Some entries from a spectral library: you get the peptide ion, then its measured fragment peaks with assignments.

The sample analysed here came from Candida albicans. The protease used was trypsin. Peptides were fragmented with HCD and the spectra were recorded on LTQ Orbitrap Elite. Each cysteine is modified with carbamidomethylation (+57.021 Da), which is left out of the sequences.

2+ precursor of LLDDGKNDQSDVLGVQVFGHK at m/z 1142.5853
101.072	22	imm Q
110.072	94	imm H
120.082	34	imm F
127.012	12	?
129.103	91	y1-H2O
130.087	12	y1-NH3
136.077	29	?
147.114	23	y1
156.078	22	?
167.094	15	int GH-CO
175.121	15	?
178.062	11	?
186.125	27	int GK
195.089	41	int GH
199.182	37	a2
214.156	11	?
227.177	30	b2
228.135	17	int VQ
242.152	13	?
266.164	26	y2-H2O
283.143	17	?
284.173	44	y2
306.158	15	?
341.195	67	y3
342.159	19	int FGH
342.203	24	b3
356.196	11	?
380.162	12	?
401.170	19	int LDDG
416.182	11	int DDGK
445.210	11	?
457.236	15	b4
488.265	100	y4
488.329	12	?
511.259	13	?
514.257	15	b5
553.375	12	?
587.339	39	y5
588.335	12	?
624.338	14	b6-H2O
641.364	15	?
642.349	21	b6
669.369	11	?
697.387	16	?
698.374	33	y6-NH3
715.393	60	y6
738.389	12	b7-H2O
756.396	14	b7
814.465	21	y7
868.411	21	?
871.475	83	y8
872.490	39	?
873.464	11	?
880.452	11	?
885.973	12	y16^2+
886.460	11	?
900.478	17	?
906.481	11	?
914.476	41	y17^2+
914.981	59	y17^2+ isotope
942.458	10	?
963.976	15	b18-NH3^2+
971.990	23	y18^2+
972.490	31	b18^2+
984.572	59	y9
999.476	21	b9
1000.495	11	?
1004.794	11	?
1029.500	21	y19^2+
1078.538	17	?
1083.630	32	y10
1086.550	18	?
1112.559	12	?
1123.607	12	?
1124.610	46	?
1125.072	18	?
1125.598	45	?
1133.575	33	precursor-H2O^2+
1134.086	60	precursor-NH3^2+
1135.609	12	?
1144.621	84	?
1184.548	11	?
1198.670	18	y11
1199.654	13	?
1201.544	23	b11
1267.675	13	y12-H2O
1285.708	37	y12
1286.687	27	?
1300.614	20	b12
1302.640	12	?
1396.717	23	y13-NH3
1413.734	42	y13
1415.716	12	?
1507.705	14	?
1528.774	32	y14
1552.794	11	?
1585.809	33	?
1586.828	38	?
1642.827	42	y15
1697.832	18	b16
How sure: 99%

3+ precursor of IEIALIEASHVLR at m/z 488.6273
102.056	14	imm E
104.054	6	?
110.072	18	imm H
115.088	6	?
120.082	100	?
128.108	10	?
129.103	55	?
130.066	62	?
130.087	14	?
132.082	23	?
136.076	25	?
143.119	12	?
147.114	30	?
157.134	24	?
158.093	11	y1-NH3
159.093	68	?
159.113	23	?
169.077	6	?
170.061	20	?
171.113	18	?
173.130	24	?
175.120	45	y1
179.050	20	?
183.114	8	?
183.150	8	?
185.129	36	?
187.109	12	?
187.145	8	?
197.130	9	?
199.182	20	?
201.125	19	?
204.135	8	?
207.113	7	?
211.145	7	?
214.099	31	?
215.140	66	a2
217.136	10	?
226.120	18	?
227.177	13	?
229.130	7	?
233.166	20	?
235.109	19	?
239.213	12	?
243.135	49	b2
245.132	8	?
246.157	13	?
246.182	10	?
260.198	9	?
261.160	8	?
263.140	8	?
266.082	19	?
288.204	5	y2
298.215	9	int IAL
314.175	10	int EIA
324.230	9	?
328.145	5	?
339.206	15	?
345.173	10	?
356.141	5	?
356.221	11	b3
359.242	13	?
376.225	13	?
379.211	5	?
387.275	9	y3
406.201	5	?
423.263	6	?
427.259	6	b4
431.162	9	?
462.768	7	y8^2+
472.329	22	?
490.293	6	?
524.335	5	y4
545.308	16	?
549.321	7	?
550.321	15	?
552.310	8	?
583.359	5	?
599.380	11	?
601.370	53	?
611.365	13	y5
665.391	15	?
676.347	13	?
682.404	20	y6
692.375	18	?
696.433	16	?
706.411	6	?
707.418	6	?
720.401	5	?
778.471	19	?
787.450	29	?
789.437	16	?
793.481	13	?
811.446	45	y7
827.446	17	?
862.482	12	?
875.499	6	?
879.530	13	?
924.531	25	y8
1037.608	9	y9
1108.650	7	y10
How sure: 99%

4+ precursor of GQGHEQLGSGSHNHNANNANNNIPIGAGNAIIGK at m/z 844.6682
110.072	6	imm H
129.067	4	?
129.103	7	y1-H2O
136.077	7	?
147.114	6	y1
171.150	5	?
175.120	5	?
183.150	14	?
186.089	5	b2
199.145	5	?
204.135	5	y2
211.145	4	?
229.095	6	?
232.142	11	?
240.100	6	?
243.110	3	b3
258.147	3	int LGS
269.126	5	?
270.183	7	?
272.173	3	?
283.143	4	?
297.121	5	?
317.221	5	y3
343.138	3	int NNN
380.170	4	b4
402.178	3	?
432.191	5	?
471.201	3	?
489.212	3	?
505.806	15	y11^2+
509.210	3	b5
543.225	4	?
561.232	3	?
564.285	4	?
581.308	7	?
584.286	4	?
593.780	3	?
613.937	5	b18^3+
614.284	25	?
614.609	4	?
637.275	3	b6
637.615	7	b19^3+
659.336	5	?
670.286	4	?
675.631	7	b20^3+
677.369	3	?
694.395	6	?
707.975	4	?
713.646	10	b21^3+
725.299	4	?
727.840	4	?
730.980	4	?
736.652	5	?
739.986	3	?
740.308	9	?
742.331	4	?
745.984	14	?
750.362	4	b7
751.659	14	b22^3+
770.841	4	b15^2+
774.677	4	?
783.677	3	?
789.356	6	b23^3+
800.470	19	y9
806.361	4	b16^2+
807.489	5	?
846.460	88	?
846.912	8	?
847.469	100	?
863.882	4	?
868.904	3	?
887.421	3	?
913.554	5	y10
920.401	8	b18^2+
955.921	7	b19^2+
956.420	9	b19^2+ isotope
958.461	4	?
1010.606	56	y11
1012.409	10	?
1013.431	11	?
1026.955	5	?
1069.956	3	b21^2+
1076.496	6	?
1109.956	3	?
1111.482	5	?
1118.480	5	b22-NH3^2+
1119.468	4	?
1126.986	8	b22^2+
1168.562	4	?
1169.536	6	?
1175.523	5	b12
1183.531	5	b23^2+
1184.519	3	?
1186.549	7	?
1212.526	6	?
1227.560	3	?
1307.688	4	?
1432.624	4	?
1454.684	5	?
1455.679	7	?
How sure: 99%